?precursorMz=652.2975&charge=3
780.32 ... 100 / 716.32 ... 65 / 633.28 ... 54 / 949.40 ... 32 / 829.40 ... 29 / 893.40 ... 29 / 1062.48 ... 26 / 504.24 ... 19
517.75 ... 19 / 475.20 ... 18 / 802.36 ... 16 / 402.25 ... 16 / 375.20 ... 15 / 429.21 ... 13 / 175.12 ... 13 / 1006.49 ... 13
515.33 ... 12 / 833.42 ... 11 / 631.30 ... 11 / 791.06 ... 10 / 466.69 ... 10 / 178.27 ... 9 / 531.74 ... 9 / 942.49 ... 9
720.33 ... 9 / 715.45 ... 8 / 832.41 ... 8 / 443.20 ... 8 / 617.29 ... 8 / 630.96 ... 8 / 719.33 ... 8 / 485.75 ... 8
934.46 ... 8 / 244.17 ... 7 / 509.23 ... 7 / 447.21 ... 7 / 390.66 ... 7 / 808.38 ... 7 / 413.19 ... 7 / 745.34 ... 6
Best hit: FQHQGFGM(+15.99)LLM(+15.99)EEAER - 0.99
Mods: oxidation on M8 and oxidation on M11 | Mass error: -0.3 ppm | Matched intensity: 74% | Cleavages seen: 10 of 15 | Order not shown by the fragments: F1-H3, Q4-F6, A14-E15
What each peak is: 175.12: y1, 375.20: y3, 390.66: y6²⁺, 413.19: b3, 447.21: y7²⁺, 466.69: b8-NH3²⁺, 475.20: b8²⁺, 504.24: y4, 531.74: b9²⁺, 630.96: precursor-CH4SO³⁺, 631.30: precursor-CH4SO³⁺ M+1, 633.28: y5, 716.32: y6-CH4SO, 745.34: b6, 780.32: y6, 802.36: b7, 829.40: y7-CH4SO, 893.40: y7, 942.49: y8-CH4SO, 949.40: b8, 1006.49: y8, 1062.48: b9

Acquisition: Protease for the digest: trypsin. The instrument used was Orbitrap Fusion Lumos.